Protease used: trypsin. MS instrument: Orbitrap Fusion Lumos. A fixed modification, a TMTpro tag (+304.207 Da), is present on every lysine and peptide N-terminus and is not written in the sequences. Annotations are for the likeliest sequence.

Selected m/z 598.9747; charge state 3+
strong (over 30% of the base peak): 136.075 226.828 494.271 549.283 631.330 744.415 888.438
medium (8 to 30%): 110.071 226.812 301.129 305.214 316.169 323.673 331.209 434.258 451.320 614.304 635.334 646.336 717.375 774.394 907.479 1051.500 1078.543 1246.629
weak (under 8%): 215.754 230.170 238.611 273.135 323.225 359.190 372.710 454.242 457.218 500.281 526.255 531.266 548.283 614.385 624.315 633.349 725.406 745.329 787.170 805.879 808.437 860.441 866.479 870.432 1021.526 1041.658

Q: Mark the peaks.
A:
* 110.071 = Imm-H
* 136.075 = Imm-Y
* 273.135 = internal-HY-CO
* 301.129 = internal-HY
* 305.214 = whole tag
* 316.169 = y5^2
* 331.209 = y3
* 372.710 = y6^2
* 434.258 = b1
* 454.242 = y7^2
* 457.218 = internal-HYGV
* 494.271 = y4
* 549.283 = b2
* 614.304 = y5-NH3
* 631.330 = y5
* 646.336 = b3
* 717.375 = b4
* 744.415 = y6
* 774.394 = b5
* 860.441 = a6
* 870.432 = b6-H2O
* 888.438 = b6
* 907.479 = y7
* 1021.526 = y8
* 1051.500 = b7
* 1078.543 = y9
* 1246.629 = y11

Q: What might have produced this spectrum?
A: EDPAGNYIHYGVR (almost certain, 99%)